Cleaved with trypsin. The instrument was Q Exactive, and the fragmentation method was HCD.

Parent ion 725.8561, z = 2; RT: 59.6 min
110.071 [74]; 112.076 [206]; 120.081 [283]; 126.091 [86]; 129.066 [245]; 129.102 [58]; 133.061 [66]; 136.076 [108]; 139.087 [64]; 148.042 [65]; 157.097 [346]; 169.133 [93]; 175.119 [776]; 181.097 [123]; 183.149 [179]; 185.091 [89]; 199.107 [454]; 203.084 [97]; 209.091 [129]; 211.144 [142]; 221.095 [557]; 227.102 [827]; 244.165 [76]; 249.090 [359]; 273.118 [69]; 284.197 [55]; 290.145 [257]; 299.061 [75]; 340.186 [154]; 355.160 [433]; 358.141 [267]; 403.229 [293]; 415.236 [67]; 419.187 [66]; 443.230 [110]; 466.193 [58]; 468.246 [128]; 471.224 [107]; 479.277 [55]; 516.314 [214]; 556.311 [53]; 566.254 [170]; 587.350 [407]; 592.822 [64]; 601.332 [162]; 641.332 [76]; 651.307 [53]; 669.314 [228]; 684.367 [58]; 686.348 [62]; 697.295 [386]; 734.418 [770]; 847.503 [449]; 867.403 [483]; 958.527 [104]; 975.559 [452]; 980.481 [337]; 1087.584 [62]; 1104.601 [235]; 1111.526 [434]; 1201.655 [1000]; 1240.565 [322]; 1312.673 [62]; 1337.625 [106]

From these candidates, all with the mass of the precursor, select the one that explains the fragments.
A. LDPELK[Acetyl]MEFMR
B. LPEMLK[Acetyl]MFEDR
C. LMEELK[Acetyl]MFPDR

LPEMLK[Acetyl]MFEDR (B). Matched b and y ions stand at 3 for A, 15 for B and 4 for C.

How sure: 0.90
Peak labels:
- y1, 175.119
- y2, 290.145
- y3, 419.187
- y4, 566.254
- y5, 697.295
- y6, 867.403
- y7, 980.481
- y8, 1111.526
- y9, 1240.565
- y10, 1337.625
- y10²⁺, 669.314
- b2, 211.144
- b3, 340.186
- b4, 471.224
- b7²⁺, 443.230
- y2-NH3, 273.118
- a2, 183.149
- int. PEM, 358.141
- int. MLK[Acetyl], 415.236
- int. PEMLK[Acetyl], 641.332
- immonium F, 120.081
- immonium K(ac)-NH3, 126.091